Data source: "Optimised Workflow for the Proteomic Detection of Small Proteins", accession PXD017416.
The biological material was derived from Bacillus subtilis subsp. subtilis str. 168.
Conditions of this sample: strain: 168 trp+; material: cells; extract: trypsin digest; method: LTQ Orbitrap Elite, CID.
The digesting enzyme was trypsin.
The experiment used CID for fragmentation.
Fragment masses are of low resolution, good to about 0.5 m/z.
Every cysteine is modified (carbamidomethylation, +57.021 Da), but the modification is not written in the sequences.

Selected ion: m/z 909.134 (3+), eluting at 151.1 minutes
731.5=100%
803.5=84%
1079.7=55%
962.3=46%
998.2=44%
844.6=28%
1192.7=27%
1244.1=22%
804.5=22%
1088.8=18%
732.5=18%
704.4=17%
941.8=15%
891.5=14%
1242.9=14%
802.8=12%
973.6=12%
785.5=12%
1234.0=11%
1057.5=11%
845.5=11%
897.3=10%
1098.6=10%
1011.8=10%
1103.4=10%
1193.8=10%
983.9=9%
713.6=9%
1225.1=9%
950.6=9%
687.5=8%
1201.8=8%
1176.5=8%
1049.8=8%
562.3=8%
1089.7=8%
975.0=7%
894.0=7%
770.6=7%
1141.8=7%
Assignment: QLPAYMVPQTFTFLDELPLTTN[Deamidated]GK (prob. 40%); or QLPAYMVPQTFTFLDEIPLTTN[Deamidated]GK (prob. 40%)
The I/L forms fit the peaks equally well.
Precursor neutral mass: 2724.380 Da
Marked peaks for the leading candidate: b6 (704.4), y7 (731.5), y7 13C (732.5), b7-H2O (785.5), b7 (803.5), b7 13C (804.5), y8 (844.6), y8 13C (845.5), b16²⁺ (941.8), y17²⁺ (962.3), y9 (973.6), b17²⁺ (998.2), y18²⁺ (1011.8), y10 (1088.8), y10 13C (1089.7), b19²⁺ (1103.4), y11 (1201.8), y22²⁺ (1242.9)